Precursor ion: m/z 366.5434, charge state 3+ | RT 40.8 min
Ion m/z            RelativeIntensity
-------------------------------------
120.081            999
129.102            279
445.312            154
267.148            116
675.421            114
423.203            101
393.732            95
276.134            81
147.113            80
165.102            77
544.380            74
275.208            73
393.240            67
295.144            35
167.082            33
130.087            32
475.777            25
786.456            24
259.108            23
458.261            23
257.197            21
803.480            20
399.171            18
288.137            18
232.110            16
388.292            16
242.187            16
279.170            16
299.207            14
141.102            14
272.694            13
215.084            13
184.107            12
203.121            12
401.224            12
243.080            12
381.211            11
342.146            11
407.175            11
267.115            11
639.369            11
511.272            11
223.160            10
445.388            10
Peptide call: FFQMVGLKK
Confidence: confident
Modifications: none
Molecular formula: C53H84N12O11S
Calculated mass: 1096.6103 Da
Mass error: -1.8 ppm
Matched intensity: 86%
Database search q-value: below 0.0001
Order not fixed by the main ion series: none
Fragment ions: Imm-F at 120.081; y1-H2O at 129.102; y1-NH3 at 130.087; y1 at 147.113; y4²⁺ at 223.160; int. LK at 242.187; y2-H2O at 257.197; a2 at 267.148; y5²⁺ at 272.694; y2 at 275.208; int. FQ at 276.134; int. MVG at 288.137; b2 at 295.144; int. GLK at 299.207; y3 at 388.292; y7-NH3²⁺ at 393.732; int. MVGL at 401.224; int. FQM at 407.175; b3 at 423.203; y4 at 445.312; y8²⁺ at 475.777; y5 at 544.380; y6 at 675.421; y7-NH3 at 786.456; y7 at 803.480

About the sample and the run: Organisms in this study: Homo sapiens and Mus musculus. The sample: strain: C57BL/6; material: cerebellum; genotype: wild type; extract: whole tissue lysate (8 M urea); method: Orbitrap Exploris 480. The digest was prepared with trypsin. Fragmentation type: HCD.